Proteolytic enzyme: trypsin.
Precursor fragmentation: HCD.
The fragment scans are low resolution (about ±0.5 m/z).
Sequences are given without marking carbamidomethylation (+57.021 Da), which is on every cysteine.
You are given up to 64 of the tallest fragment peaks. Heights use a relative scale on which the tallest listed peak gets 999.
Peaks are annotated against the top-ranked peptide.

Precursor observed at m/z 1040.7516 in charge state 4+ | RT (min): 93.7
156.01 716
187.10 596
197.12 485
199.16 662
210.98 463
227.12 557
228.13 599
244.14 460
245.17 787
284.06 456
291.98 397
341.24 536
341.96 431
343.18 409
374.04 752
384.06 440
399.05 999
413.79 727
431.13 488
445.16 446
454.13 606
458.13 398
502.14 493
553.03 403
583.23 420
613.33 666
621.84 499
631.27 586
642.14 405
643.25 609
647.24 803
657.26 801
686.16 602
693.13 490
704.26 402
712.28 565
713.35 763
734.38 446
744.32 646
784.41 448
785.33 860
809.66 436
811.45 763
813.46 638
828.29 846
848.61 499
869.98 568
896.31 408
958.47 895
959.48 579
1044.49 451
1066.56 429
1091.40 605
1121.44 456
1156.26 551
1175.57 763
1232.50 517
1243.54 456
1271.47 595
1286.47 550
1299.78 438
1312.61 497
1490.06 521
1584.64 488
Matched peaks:
156.01	y1 +H
384.06	y3 +EV
712.28	y6 +DNV
811.45	y7 +V
958.47	y8 +F
431.13	b4
631.27	b6 +IS
621.84	b12^2+
959.48	y8 isotope
Putative peptide: DTLTISGKPEVTCVVVDVGQDDPEVQFSWFVDNVEVH
P(correct): 0.60